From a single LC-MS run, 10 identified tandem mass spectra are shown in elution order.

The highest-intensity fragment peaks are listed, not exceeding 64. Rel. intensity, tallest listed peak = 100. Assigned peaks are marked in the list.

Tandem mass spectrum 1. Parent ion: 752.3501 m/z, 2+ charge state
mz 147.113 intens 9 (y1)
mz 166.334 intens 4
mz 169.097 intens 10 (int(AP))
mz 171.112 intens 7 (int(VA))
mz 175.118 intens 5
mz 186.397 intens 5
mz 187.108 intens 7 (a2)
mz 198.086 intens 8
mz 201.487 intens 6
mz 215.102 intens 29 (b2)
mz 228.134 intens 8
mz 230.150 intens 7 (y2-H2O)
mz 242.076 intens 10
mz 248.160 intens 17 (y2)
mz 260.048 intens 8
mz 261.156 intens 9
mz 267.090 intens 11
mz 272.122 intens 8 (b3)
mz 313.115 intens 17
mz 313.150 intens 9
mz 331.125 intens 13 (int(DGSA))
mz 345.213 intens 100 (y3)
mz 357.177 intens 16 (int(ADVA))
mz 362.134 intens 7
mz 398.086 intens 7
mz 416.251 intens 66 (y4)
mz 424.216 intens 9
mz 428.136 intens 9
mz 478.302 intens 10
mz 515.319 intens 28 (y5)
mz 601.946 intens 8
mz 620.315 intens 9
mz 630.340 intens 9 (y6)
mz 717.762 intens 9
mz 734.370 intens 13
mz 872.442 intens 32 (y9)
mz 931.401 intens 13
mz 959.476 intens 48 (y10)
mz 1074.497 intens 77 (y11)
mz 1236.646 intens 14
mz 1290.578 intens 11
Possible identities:
- VDGSADSGNADVAPTK (99%)
Cleavages seen: 11 of 15
Measured neutral mass: 1502.686 Da

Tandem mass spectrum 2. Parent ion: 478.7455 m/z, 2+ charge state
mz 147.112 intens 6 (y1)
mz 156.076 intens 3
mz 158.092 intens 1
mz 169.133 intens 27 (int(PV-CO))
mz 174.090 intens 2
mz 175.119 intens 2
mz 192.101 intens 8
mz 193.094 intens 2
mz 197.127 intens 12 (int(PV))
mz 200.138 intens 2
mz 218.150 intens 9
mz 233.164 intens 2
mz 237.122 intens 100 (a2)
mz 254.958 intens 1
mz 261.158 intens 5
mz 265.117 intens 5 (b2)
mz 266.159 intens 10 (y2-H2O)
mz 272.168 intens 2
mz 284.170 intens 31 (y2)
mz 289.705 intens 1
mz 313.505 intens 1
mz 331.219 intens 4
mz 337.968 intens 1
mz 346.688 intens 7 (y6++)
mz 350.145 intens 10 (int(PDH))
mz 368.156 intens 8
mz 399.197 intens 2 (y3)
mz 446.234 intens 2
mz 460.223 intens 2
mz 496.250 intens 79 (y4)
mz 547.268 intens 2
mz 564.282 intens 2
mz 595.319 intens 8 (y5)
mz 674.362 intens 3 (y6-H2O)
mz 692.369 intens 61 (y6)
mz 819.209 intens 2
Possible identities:
- TYPVPDHK (99%)
Cleavages seen: 6 of 7
Measured neutral mass: 955.476 Da

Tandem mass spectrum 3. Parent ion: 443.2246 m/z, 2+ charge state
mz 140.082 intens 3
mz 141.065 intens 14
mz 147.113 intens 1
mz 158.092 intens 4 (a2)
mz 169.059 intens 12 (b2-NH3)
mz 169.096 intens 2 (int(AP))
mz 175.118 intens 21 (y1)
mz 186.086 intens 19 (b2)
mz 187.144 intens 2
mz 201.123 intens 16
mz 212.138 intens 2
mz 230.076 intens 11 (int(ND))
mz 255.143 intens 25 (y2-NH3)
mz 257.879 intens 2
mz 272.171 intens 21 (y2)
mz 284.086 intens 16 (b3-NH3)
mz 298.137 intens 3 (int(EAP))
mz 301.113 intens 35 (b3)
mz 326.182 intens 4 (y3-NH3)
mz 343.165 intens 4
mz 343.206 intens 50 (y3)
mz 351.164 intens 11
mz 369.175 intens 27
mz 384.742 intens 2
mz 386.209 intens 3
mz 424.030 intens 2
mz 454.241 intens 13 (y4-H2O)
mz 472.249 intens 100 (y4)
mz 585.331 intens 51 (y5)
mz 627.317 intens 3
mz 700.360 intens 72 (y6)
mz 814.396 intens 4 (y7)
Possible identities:
- ANDLEAPR (99%)
Cleavages seen: 7 of 7
Measured neutral mass: 884.435 Da

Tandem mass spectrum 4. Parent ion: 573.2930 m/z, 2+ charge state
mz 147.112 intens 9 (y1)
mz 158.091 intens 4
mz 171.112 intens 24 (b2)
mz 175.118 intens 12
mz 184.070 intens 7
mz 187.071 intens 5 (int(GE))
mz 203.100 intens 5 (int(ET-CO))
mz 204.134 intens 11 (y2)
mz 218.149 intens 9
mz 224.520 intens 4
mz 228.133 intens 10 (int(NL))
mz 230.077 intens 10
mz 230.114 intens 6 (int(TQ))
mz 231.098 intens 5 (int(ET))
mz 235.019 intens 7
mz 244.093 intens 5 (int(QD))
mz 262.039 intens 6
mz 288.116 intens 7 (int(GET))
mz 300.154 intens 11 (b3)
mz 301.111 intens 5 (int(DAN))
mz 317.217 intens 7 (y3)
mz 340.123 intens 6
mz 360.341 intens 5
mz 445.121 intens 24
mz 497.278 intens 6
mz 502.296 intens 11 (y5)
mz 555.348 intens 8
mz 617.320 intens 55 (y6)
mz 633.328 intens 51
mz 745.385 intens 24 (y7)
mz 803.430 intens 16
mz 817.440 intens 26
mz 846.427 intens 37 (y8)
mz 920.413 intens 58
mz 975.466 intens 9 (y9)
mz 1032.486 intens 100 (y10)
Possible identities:
- IGETQDANLGK (99%)
Cleavages seen: 9 of 10
Measured neutral mass: 1144.571 Da

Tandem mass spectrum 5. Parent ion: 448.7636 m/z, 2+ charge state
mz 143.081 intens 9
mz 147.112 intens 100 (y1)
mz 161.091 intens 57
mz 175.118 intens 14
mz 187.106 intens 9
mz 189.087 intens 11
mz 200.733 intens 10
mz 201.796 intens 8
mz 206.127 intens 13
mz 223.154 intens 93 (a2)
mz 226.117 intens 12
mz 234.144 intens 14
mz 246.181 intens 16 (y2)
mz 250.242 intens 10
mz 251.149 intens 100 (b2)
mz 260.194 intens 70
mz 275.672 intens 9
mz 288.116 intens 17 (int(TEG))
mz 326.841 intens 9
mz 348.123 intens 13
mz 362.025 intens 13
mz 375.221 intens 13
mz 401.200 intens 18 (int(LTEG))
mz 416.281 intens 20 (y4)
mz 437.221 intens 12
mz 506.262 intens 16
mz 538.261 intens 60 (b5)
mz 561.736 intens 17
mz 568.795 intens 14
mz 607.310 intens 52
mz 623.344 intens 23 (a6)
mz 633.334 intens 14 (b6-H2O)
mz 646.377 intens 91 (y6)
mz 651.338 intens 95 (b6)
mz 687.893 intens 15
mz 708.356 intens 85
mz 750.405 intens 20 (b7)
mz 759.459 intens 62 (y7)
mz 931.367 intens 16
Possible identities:
- HLTEGLVK (99%)
Cleavages seen: 6 of 7
Measured neutral mass: 895.513 Da

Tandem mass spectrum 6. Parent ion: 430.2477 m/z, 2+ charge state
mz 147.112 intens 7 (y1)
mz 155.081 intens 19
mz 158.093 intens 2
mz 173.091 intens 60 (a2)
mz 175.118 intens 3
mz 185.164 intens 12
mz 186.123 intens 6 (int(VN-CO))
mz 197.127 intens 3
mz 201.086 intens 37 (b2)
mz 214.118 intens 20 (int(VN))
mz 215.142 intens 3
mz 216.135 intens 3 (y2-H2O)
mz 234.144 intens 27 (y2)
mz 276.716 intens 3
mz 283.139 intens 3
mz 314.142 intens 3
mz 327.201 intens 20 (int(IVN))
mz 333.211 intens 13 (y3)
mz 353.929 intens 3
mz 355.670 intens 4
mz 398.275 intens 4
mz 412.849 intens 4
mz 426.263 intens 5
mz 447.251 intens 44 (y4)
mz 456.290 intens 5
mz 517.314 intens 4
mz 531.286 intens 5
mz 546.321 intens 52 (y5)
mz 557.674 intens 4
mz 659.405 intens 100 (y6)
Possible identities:
- AEIVNVSK (99%)
Cleavages seen: 6 of 7
Measured neutral mass: 858.481 Da

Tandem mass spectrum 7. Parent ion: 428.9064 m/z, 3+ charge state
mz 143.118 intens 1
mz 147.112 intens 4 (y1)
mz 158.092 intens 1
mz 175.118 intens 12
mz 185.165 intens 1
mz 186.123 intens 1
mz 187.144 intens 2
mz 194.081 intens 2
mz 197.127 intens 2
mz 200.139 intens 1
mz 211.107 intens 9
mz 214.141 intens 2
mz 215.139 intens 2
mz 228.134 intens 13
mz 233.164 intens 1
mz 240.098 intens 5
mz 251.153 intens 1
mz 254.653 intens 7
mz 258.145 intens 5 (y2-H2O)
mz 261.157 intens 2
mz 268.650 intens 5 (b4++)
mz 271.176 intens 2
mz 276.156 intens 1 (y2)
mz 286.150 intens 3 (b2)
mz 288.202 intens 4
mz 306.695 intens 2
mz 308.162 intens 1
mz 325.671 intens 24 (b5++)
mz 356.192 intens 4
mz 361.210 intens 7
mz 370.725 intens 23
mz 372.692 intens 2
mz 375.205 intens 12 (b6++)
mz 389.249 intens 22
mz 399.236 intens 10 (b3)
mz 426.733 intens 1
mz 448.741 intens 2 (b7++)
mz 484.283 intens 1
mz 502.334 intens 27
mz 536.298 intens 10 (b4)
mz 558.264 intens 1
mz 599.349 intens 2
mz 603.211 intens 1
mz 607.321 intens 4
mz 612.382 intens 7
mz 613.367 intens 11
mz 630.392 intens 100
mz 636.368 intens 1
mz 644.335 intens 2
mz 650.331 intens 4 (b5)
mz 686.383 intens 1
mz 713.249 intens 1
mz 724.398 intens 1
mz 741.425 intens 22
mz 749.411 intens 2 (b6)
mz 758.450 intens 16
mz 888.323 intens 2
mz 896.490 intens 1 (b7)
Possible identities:
- RELHNVFIEK (99%)
Cleavages seen: 8 of 9
Measured neutral mass: 1283.697 Da
Likely also present: VQQITIR/2 at m/z 429.26, with 175.118 y1, 228.134 b2, 288.202 y2, 356.192 b3, 389.249 y3, 502.334 y4, 630.392 y5, 758.450 y6

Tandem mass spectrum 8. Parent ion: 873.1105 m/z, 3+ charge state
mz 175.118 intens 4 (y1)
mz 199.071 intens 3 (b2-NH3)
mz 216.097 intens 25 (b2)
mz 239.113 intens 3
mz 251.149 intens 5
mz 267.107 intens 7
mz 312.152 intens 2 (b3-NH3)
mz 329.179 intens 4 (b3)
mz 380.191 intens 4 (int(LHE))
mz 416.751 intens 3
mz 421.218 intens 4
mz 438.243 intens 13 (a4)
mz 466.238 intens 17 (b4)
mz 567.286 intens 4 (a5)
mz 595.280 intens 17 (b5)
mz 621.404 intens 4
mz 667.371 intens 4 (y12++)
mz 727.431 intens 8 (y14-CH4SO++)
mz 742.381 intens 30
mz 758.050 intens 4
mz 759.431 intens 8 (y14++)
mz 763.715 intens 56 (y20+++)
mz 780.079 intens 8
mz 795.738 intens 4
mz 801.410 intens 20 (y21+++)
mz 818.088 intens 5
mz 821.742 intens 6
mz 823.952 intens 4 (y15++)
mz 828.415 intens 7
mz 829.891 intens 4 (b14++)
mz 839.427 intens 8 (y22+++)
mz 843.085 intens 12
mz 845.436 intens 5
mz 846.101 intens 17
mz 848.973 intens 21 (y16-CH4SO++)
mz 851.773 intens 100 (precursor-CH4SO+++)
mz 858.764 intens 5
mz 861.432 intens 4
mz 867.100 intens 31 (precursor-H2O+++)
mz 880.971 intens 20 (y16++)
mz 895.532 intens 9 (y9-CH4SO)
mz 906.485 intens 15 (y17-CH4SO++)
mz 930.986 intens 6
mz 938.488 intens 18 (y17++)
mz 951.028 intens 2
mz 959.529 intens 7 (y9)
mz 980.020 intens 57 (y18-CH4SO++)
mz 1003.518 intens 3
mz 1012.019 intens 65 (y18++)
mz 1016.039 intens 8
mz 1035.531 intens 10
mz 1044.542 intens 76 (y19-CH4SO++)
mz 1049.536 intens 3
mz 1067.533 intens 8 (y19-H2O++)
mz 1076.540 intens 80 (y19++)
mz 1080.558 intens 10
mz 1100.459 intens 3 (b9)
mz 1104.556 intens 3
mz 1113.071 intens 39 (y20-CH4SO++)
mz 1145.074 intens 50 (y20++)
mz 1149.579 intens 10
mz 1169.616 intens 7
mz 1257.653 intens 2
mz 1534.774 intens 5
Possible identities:
- TNLHEFDNEALAFRPILGSM[Oxidation]LGR (99%)
Cleavages seen: 12 of 22
Measured neutral mass: 2616.310 Da

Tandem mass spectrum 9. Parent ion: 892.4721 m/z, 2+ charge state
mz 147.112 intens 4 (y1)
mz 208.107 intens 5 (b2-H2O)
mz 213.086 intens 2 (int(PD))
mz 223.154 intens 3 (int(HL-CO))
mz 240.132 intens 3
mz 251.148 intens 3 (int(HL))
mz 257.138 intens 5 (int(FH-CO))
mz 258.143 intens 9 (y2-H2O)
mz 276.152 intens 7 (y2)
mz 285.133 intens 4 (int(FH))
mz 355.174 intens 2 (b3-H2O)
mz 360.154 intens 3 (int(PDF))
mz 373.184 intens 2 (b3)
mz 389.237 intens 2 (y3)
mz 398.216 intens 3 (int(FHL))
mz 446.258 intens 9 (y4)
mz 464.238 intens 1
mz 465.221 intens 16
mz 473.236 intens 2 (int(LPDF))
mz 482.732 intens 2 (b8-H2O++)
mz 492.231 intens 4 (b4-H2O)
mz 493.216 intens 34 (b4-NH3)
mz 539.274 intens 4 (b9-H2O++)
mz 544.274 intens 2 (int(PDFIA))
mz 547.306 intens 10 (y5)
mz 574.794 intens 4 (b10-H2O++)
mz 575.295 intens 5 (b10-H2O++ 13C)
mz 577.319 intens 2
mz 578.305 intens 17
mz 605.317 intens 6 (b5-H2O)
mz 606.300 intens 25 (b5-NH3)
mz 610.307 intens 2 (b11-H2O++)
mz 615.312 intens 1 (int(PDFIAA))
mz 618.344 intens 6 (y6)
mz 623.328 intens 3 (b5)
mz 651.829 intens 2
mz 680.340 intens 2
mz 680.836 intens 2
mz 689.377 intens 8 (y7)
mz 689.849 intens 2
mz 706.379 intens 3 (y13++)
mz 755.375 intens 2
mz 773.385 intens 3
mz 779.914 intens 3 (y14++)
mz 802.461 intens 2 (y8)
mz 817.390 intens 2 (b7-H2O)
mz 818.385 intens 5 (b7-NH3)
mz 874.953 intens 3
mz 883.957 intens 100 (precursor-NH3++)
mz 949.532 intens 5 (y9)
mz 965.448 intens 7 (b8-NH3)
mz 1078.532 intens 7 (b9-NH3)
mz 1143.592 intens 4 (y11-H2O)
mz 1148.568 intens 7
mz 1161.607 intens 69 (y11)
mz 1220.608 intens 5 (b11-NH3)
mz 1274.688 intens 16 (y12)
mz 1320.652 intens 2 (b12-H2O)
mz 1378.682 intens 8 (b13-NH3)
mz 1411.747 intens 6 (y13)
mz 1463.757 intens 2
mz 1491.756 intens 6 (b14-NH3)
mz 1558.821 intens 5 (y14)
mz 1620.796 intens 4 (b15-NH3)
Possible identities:
- QPFHLPDFIAATGIEK (99%)
Cleavages seen: 13 of 15
Measured neutral mass: 1782.930 Da

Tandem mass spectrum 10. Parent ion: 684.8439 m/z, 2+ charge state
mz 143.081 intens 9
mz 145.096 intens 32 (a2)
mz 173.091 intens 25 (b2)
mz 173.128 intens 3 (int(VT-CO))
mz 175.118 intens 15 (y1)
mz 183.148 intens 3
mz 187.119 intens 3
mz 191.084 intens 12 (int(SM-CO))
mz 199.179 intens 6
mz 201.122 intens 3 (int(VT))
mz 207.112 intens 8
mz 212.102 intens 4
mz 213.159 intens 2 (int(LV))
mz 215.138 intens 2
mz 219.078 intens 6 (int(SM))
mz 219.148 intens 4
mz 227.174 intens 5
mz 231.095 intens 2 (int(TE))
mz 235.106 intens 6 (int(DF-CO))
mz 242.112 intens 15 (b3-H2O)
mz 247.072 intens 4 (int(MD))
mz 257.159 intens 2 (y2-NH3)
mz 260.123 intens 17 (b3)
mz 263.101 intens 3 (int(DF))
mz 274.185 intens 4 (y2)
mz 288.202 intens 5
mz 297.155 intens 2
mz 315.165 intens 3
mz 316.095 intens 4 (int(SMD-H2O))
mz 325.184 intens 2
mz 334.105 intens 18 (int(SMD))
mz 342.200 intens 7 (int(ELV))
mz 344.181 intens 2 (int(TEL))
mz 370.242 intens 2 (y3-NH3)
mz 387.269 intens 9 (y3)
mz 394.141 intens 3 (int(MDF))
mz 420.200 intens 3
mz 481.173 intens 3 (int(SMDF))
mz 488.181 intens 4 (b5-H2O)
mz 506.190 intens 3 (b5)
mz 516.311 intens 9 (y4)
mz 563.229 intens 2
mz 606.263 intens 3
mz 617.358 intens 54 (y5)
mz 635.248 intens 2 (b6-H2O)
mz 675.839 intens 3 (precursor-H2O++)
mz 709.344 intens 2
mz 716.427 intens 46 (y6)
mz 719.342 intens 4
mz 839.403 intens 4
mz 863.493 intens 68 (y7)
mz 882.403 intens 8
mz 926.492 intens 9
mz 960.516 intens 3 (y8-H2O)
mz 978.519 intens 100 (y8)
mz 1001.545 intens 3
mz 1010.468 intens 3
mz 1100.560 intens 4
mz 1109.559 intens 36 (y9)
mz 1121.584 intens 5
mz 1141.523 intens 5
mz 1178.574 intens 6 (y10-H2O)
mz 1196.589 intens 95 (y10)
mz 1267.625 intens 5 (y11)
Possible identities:
- TASMDFVTELVR (99%)
Cleavages seen: 11 of 11
Measured neutral mass: 1367.673 Da

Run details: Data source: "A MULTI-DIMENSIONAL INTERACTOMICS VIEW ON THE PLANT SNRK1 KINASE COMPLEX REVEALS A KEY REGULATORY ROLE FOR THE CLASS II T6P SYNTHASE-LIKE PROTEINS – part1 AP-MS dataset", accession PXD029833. This sample is of Arabidopsis thaliana origin. Digestion enzyme: trypsin.